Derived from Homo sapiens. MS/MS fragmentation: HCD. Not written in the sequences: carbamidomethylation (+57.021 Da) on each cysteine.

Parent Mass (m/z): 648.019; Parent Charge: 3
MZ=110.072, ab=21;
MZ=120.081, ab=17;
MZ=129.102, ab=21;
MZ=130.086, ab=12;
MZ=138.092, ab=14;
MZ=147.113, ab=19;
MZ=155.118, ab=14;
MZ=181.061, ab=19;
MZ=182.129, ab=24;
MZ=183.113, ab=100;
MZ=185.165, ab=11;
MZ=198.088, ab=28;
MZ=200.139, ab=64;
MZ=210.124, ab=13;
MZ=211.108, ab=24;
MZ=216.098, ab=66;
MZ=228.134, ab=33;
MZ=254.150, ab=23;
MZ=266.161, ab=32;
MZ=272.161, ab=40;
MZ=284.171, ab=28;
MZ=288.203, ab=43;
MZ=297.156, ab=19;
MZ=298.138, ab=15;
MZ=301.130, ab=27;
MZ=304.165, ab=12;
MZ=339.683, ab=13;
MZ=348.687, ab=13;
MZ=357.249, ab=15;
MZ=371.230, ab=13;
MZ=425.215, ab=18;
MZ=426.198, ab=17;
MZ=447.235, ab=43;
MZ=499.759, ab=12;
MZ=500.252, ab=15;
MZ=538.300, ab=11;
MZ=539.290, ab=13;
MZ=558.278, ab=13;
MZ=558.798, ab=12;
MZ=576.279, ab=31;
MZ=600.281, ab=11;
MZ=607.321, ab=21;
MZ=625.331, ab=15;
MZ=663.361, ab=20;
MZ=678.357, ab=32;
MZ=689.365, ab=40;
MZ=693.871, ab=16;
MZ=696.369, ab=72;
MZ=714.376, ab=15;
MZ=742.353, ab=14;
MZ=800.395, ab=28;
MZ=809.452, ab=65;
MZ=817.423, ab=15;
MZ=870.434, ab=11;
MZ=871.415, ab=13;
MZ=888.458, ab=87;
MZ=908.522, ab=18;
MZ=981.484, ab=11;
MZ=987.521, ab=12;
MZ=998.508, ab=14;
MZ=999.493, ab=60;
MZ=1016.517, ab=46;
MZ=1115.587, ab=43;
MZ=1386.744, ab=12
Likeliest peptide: QVSQLSALVQAQLEYHK - secure, 99%
Chemical formula: C86H140N24O27; Theoretical neutral mass: 1941.0320 Da; Intensity explained: 71%; Observed mass: 1941.035 Da; Stretches of unproven order: Q1-V2, S3-L5, S6-A7
Labelled peaks:
MZ=110.072, ab=21, id=imm H;
MZ=120.081, ab=17, id=n/a;
MZ=129.102, ab=21, id=y1-H2O;
MZ=130.086, ab=12, id=y1-NH3;
MZ=138.092, ab=14, id=n/a;
MZ=147.113, ab=19, id=y1;
MZ=155.118, ab=14, id=n/a;
MZ=181.061, ab=19, id=n/a;
MZ=182.129, ab=24, id=n/a;
MZ=183.113, ab=100, id=n/a;
MZ=185.165, ab=11, id=n/a;
MZ=198.088, ab=28, id=int. SQ-H2O;
MZ=200.139, ab=64, id=a2;
MZ=210.124, ab=13, id=b2-H2O;
MZ=211.108, ab=24, id=b2-NH3;
MZ=216.098, ab=66, id=int. SQ;
MZ=228.134, ab=33, id=b2;
MZ=254.150, ab=23, id=int. LSA-H2O;
MZ=266.161, ab=32, id=y2-H2O;
MZ=272.161, ab=40, id=int. LSA;
MZ=284.171, ab=28, id=y2;
MZ=288.203, ab=43, id=n/a;
MZ=297.156, ab=19, id=b3-H2O;
MZ=298.138, ab=15, id=b3-NH3;
MZ=301.130, ab=27, id=int. YH;
MZ=304.165, ab=12, id=n/a;
MZ=339.683, ab=13, id=n/a;
MZ=348.687, ab=13, id=n/a;
MZ=357.249, ab=15, id=n/a;
MZ=371.230, ab=13, id=int. SALV;
MZ=425.215, ab=18, id=b4-H2O;
MZ=426.198, ab=17, id=b4-NH3;
MZ=447.235, ab=43, id=y3;
MZ=499.759, ab=12, id=y8-H2O^2;
MZ=500.252, ab=15, id=y8-NH3^2;
MZ=538.300, ab=11, id=b5-H2O;
MZ=539.290, ab=13, id=n/a;
MZ=558.278, ab=13, id=n/a;
MZ=558.798, ab=12, id=n/a;
MZ=576.279, ab=31, id=y4;
MZ=600.281, ab=11, id=n/a;
MZ=607.321, ab=21, id=n/a;
MZ=625.331, ab=15, id=b6-H2O;
MZ=663.361, ab=20, id=n/a;
MZ=678.357, ab=32, id=n/a;
MZ=689.365, ab=40, id=y5;
MZ=693.871, ab=16, id=y12^2;
MZ=696.369, ab=72, id=b7-H2O;
MZ=714.376, ab=15, id=b7;
MZ=742.353, ab=14, id=n/a;
MZ=800.395, ab=28, id=y6-NH3;
MZ=809.452, ab=65, id=b8-H2O;
MZ=817.423, ab=15, id=y6;
MZ=870.434, ab=11, id=n/a;
MZ=871.415, ab=13, id=n/a;
MZ=888.458, ab=87, id=y7;
MZ=908.522, ab=18, id=b9-H2O;
MZ=981.484, ab=11, id=n/a;
MZ=987.521, ab=12, id=n/a;
MZ=998.508, ab=14, id=y8-H2O;
MZ=999.493, ab=60, id=y8-NH3;
MZ=1016.517, ab=46, id=y8;
MZ=1115.587, ab=43, id=y9;
MZ=1386.744, ab=12, id=y12